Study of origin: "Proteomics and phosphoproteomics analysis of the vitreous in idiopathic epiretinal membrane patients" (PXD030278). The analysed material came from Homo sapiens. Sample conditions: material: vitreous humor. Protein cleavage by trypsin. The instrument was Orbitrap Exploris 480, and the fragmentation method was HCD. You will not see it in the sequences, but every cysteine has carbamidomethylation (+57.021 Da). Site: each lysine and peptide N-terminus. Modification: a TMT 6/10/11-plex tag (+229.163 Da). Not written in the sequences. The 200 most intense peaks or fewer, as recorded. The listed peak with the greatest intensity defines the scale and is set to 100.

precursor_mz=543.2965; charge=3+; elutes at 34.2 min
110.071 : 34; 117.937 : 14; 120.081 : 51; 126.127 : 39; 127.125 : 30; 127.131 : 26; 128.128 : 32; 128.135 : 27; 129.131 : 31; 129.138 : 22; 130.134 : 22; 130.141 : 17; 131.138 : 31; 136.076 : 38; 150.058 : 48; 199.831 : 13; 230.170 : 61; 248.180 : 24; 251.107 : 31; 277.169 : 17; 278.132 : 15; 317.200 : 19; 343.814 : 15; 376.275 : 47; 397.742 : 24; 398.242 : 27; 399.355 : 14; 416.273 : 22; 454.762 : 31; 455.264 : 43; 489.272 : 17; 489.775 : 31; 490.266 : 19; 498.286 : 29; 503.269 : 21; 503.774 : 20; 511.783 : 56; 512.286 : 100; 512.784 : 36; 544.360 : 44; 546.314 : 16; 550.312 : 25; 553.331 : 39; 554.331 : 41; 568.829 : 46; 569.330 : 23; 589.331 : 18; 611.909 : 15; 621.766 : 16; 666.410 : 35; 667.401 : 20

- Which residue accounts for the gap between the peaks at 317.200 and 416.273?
  It works out to 99.073, which fits valine (V) (residue mass 99.068).

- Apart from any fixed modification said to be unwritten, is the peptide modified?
  None to report.

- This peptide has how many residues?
  Its length is 12 residues.

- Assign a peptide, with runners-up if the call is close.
  SVHLQNNLIETM - very high, 99%

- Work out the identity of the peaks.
  110.07: immonium H, 126.13: reporter ion, 127.13: reporter ion, 127.13: reporter ion, 128.13: reporter ion, 128.14: reporter ion, 129.13: reporter ion, 129.14: reporter ion, 130.13: reporter ion, 130.14: reporter ion, 131.14: reporter ion, 150.06: y1, 230.17: intact tag, 251.11: y2, 277.17: b3++, 317.20: b1, 397.74: b5++, 416.27: b2, 454.76: b6++, 455.26: int. NNLI, 503.27: b7-NH3++, 503.77: b7-NH3++ iso1, 511.78: b7++, 553.33: b3, 666.41: b4

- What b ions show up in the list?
  b1, b2, b3, b4, b5, b6 and b7.

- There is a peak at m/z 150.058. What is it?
  The ion y1 accounts for m/z 150.058: the last residue (M), charge 1+.

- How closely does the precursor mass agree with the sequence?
  Computed m/z 543.2940, giving +4.6 ppm error.

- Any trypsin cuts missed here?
  It has none.